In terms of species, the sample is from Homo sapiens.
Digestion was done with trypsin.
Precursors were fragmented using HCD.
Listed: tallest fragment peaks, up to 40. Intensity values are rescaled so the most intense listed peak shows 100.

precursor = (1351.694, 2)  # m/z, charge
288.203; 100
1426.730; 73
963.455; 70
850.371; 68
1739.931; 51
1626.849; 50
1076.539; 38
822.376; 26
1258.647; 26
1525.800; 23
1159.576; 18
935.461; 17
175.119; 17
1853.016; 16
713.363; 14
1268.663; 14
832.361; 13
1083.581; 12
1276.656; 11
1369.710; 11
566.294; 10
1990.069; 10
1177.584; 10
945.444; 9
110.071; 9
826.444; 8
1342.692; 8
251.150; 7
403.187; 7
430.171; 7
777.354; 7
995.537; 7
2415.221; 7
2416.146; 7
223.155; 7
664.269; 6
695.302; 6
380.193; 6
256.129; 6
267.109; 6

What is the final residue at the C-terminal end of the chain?
R, arginine.

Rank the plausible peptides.
SVSFYEHIITVGTGQGSLLFYDIR [0.99]

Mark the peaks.
110.071 = imm(H); 175.119 = y1; 223.155 = int(HI-28); 251.150 = int(HI); 256.129 = b3-18; 267.109 = int(EH); 288.203 = y2; 380.193 = int(EHI); 430.171 = int(YEH); 566.294 = y4; 695.302 = b6-18; 713.363 = y5; 822.376 = a7; 826.444 = y6; 832.361 = b7-18; 850.371 = b7; 935.461 = a8; 945.444 = b8-18; 963.455 = b8; 1076.539 = b9; 1083.581 = y9; 1159.576 = b10-18; 1177.584 = b10; 1258.647 = y22^2; 1268.663 = y11; 1276.656 = b11; 1342.692 = precursor-18^2; 1369.710 = y12; 1426.730 = y13; 1525.800 = y14; 1626.849 = y15; 1739.931 = y16; 1853.016 = y17; 1990.069 = y18

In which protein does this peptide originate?
DDB1- and CUL4-associated factor 12 (DCAF12, Q5T6F0), residues 345 to 368.

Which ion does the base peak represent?
The identity of the m/z 288.203 peak is y2: the last 2 residues (IR), charge 1+.

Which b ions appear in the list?
b7, b8, b9, b10 and b11.